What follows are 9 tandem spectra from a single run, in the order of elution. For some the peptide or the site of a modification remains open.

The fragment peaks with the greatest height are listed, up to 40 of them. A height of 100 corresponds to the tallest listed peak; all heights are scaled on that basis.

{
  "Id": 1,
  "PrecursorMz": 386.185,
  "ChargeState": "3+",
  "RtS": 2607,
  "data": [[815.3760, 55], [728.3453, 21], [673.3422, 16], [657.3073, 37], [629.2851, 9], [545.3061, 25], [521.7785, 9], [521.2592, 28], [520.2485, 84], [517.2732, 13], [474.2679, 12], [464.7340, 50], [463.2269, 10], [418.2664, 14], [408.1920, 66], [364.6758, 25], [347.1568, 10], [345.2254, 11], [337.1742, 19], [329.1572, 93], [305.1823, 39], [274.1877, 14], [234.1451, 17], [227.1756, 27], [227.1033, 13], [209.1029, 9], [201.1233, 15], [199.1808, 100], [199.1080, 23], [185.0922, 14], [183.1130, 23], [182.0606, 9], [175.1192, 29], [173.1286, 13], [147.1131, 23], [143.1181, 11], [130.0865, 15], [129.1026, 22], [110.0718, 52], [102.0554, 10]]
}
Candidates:
1. EVVAEEMGHR	60%
Fragment annotation: immonium H at 110.0718, b6 at 657.3073, y1 at 175.1192, a2 at 201.1233, a1 at 102.0554, y5 at 629.2851

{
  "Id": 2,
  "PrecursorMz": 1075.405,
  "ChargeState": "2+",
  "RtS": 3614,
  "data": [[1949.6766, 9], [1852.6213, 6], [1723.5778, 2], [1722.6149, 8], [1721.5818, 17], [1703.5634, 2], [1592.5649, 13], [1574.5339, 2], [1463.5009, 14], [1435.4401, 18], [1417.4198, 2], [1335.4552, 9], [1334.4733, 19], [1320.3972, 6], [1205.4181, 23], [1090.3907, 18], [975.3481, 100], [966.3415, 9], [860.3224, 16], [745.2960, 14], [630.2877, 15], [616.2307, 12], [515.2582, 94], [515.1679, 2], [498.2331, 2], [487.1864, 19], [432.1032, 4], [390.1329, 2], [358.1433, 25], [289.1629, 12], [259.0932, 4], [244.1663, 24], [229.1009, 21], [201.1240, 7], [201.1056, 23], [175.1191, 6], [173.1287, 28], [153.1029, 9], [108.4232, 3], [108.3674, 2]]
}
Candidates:
1. TVPMEEEEDDDDDDPENR	99%
Modifications: none
Elemental formula: C83H124N22O43S
Matched intensity: 83%
Cleavages seen: 14 of 17
Fragment annotation: y8 at 975.3481, y4 at 515.2582, a2 at 173.1287, int PME at 358.1433, int PM-CO at 201.1056, y10 at 1205.4181, int PM at 229.1009, int PMEE at 487.1864, y11 at 1334.4733, y9 at 1090.3907, y14 at 1721.5818, y7 at 860.3224, y5 at 630.2877, y12 at 1463.5009, y13 at 1592.5649, int PMEEE at 616.2307, y2 at 289.1629, y16-H2O++ at 966.3415, y16 at 1949.6766, b2 at 201.1240, y15 at 1852.6213, y1 at 175.1191, int EE at 259.0932, y4-NH3 at 498.2331, y13-H2O at 1574.5339, y14-H2O at 1703.5634, int MEE at 390.1329

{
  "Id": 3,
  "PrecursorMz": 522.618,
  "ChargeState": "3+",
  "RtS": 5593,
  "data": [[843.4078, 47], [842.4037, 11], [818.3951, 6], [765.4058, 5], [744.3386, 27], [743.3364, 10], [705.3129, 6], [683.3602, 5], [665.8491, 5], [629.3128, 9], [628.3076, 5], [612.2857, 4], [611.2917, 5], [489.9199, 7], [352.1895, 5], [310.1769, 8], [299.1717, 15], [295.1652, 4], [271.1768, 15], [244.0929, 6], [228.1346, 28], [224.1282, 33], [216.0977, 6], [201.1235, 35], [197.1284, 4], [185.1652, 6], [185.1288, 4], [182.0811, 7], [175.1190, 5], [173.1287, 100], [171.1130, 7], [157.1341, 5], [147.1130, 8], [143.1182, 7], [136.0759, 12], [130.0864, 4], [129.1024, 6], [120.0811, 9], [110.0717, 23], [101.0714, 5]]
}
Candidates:
1. LASQVEAALTQAHAR	60%
Fragment annotation: immonium H at 110.0717, a2 at 157.1341, y1 at 175.1190, y6 at 683.3602, immonium Q at 101.0714, b6-NH3 at 611.2917, b2 at 185.1288

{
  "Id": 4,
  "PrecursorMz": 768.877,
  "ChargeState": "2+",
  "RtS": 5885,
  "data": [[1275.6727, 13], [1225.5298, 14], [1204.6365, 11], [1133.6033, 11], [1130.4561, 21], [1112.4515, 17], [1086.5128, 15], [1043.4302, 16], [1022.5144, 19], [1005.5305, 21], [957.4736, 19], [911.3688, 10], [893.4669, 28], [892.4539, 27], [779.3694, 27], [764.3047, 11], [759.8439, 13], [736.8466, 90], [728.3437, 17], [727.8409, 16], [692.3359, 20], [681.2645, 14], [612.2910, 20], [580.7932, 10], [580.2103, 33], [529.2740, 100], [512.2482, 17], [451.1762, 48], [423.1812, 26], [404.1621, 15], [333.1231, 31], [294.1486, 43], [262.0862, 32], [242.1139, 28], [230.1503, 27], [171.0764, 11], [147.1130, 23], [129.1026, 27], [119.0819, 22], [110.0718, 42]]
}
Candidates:
1. TC(cam)AAQLLSYPGNNK	99%
Modifications: carbamidomethylation on C2
Elemental formula: C65H105N19O22S
Matched intensity: 37%
Cleavages seen: 9 of 13
Source protein: Nuclear cap-binding protein subunit 1 (NCBP1, Q5ZJZ6)
Fragment annotation: y5 at 529.2740, b2 at 262.0862, b3 at 333.1231, y8 at 892.4539, y7 at 779.3694, y1-H2O at 129.1026, y1 at 147.1130, y9 at 1005.5305, y6 at 692.3359, y5-NH3 at 512.2482, b4 at 404.1621, y12 at 1275.6727, y11 at 1204.6365, y10 at 1133.6033

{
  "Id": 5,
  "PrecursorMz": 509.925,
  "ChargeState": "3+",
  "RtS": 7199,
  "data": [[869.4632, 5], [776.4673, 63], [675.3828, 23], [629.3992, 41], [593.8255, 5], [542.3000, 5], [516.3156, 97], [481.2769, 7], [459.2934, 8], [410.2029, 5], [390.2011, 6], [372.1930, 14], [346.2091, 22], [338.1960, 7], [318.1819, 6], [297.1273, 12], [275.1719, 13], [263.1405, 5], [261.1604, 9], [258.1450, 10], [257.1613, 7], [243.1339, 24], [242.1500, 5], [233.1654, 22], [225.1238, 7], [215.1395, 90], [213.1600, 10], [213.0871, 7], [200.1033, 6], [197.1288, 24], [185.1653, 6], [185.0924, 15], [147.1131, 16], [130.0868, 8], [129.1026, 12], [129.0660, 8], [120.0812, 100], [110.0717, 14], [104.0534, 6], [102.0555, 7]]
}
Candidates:
1. DPEGFLGHPVNAFK	90%
Modifications: none
Elemental formula: C71H102N18O20
Matched intensity: 30%
Cleavages seen: 5 of 13
Fragment annotation: immonium F at 120.0812, y6 at 675.3828, y1 at 147.1131, a2 at 185.0924, immonium H at 110.0717, y1-H2O at 129.1026, y1-NH3 at 130.0868, b2 at 213.0871, immonium E at 102.0555, y6++ at 338.1960, int GFL at 318.1819, y8 at 869.4632, y11++ at 593.8255
Looks chimeric with: EIFLGLAQK/2 at m/z 509.80, with b2 at 243.1339, y2 at 275.1719, y3 at 346.2091, b3 at 390.2011, y4 at 459.2934, y5 at 516.3156, y6 at 629.3992, y7 at 776.4673

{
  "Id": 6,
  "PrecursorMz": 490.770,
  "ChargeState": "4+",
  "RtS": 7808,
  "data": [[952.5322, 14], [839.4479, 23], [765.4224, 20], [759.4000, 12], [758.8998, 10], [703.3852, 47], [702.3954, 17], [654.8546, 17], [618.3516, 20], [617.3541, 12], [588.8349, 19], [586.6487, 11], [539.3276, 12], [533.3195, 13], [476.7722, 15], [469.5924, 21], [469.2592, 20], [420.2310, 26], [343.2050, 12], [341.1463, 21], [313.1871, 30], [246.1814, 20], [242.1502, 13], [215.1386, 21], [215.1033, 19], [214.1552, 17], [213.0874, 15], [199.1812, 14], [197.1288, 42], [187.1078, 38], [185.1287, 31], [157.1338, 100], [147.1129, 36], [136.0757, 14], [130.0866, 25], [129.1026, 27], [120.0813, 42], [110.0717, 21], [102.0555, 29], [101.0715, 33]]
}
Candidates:
1. AIQLEPDQIIHYHGVVK	99%
Modifications: none
Elemental formula: C90H142N24O25
Matched intensity: 74%
Cleavages seen: 11 of 16
Fragment annotation: a2 at 157.1338, y12++ at 703.3852, y1 at 147.1129, immonium Q at 101.0715, b2 at 185.1287, b3 at 313.1871, immonium E at 102.0555, y1-H2O at 129.1026, y7++ at 420.2310, y1-NH3 at 130.0866, y7 at 839.4479, int PDQ at 341.1463, immonium H at 110.0717, y12+++ isotope at 469.5924, y12+++ at 469.2592, y2 at 246.1814, y10-NH3++ at 588.8349, y11++ at 654.8546, int IQ-CO at 214.1552, y6 at 702.3954, y8++ at 476.7722, int PD at 213.0874, immonium Y at 136.0757, y8 at 952.5322, int IQ at 242.1502, y9++ at 533.3195, y13-NH3++ at 759.4000, y5 at 539.3276, y13-H2O++ at 758.8998

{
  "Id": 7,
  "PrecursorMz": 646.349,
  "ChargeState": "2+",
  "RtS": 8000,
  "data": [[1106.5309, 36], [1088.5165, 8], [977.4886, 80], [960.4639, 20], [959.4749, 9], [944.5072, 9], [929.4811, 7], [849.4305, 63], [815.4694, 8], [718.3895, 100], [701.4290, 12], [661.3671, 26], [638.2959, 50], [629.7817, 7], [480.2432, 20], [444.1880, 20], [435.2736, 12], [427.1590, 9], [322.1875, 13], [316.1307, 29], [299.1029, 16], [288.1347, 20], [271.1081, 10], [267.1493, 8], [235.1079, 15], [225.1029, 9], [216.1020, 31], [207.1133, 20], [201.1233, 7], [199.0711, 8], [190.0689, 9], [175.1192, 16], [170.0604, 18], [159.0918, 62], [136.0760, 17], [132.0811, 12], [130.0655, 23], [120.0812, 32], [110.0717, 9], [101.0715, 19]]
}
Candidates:
1. SFLENPLTAATK	85%
Modifications: none
Elemental formula: C58H94N14O19
Matched intensity: 11%
Cleavages seen: 4 of 11
Fragment annotation: immonium F at 120.0812, a2 at 207.1133, b2 at 235.1079, y7 at 701.4290, y9 at 944.5072, y8 at 815.4694
Looks chimeric with: WEQMGPELFR/2 at m/z 646.81, with y1 at 175.1192, b2 at 316.1307, y2 at 322.1875, y3 at 435.2736, b3 at 444.1880, y5 at 661.3671, y6 at 718.3895, y7 at 849.4305, y8 at 977.4886, y9 at 1106.5309

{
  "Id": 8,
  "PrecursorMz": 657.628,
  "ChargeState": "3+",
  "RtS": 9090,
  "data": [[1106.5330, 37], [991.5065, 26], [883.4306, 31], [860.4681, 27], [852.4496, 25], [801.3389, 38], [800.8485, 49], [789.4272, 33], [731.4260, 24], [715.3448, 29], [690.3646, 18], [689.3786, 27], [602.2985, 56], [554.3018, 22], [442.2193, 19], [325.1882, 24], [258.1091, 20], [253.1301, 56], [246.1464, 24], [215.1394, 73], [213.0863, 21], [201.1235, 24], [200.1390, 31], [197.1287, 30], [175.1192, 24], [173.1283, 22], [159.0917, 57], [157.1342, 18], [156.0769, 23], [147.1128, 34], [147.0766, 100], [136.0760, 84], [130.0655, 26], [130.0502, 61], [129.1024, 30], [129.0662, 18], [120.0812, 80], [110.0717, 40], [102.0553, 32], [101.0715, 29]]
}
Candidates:
1. EGAIGWDYDHC(cam)LPYFK	90%
Modifications: carbamidomethylation on C11
Elemental formula: C92H123N21O26S
Matched intensity: 31%
Cleavages seen: 4 of 15
Source protein: Choline dehydrogenase (CHDH, A0A8V1ADH7)
Fragment annotation: immonium Y at 136.0760, immonium F at 120.0812, immonium W at 159.0917, y12++ at 800.8485, immonium H at 110.0717, y1 at 147.1128, a1 at 102.0553, y1-H2O at 129.1024, y4 at 554.3018, b3 at 258.1091

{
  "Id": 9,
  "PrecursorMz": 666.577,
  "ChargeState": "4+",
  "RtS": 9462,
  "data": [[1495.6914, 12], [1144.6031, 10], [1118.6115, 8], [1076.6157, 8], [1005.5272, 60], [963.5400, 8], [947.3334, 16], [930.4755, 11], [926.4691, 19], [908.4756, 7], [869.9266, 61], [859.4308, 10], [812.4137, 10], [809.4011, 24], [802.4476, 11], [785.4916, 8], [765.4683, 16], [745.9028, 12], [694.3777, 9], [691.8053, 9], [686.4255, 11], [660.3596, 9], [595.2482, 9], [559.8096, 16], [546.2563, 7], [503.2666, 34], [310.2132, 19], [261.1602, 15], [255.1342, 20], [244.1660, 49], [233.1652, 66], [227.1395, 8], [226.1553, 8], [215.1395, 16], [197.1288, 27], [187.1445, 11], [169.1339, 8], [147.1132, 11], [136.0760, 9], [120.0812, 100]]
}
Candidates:
1. MHDYDGNNLLDGLELATAISHVHK	90%
Modifications: none
Elemental formula: C115H179N33O38S
Matched intensity: 10%
Cleavages seen: 6 of 23
Source protein: Multiple coagulation factor deficiency 2 (MCFD2, Q5ZJB5)
Fragment annotation: b8 at 947.3334, y14++ at 745.9028, y15++ at 802.4476, y1 at 147.1132, immonium Y at 136.0760, y10 at 1076.6157, y9 at 963.5400
Looks chimeric with: ITLPVDFITADK/2 at m/z 666.87, with b2 at 215.1395, y6 at 694.3777, y7 at 809.4011, y8 at 908.4756, y9 at 1005.5272, y10 at 1118.6115

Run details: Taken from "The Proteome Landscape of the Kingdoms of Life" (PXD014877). The sample: organism: Gallus gallus; fraction: high-pH fraction 7. Protein digestion was performed with trypsin. Fragmentation: HCD; instrument: Q Exactive.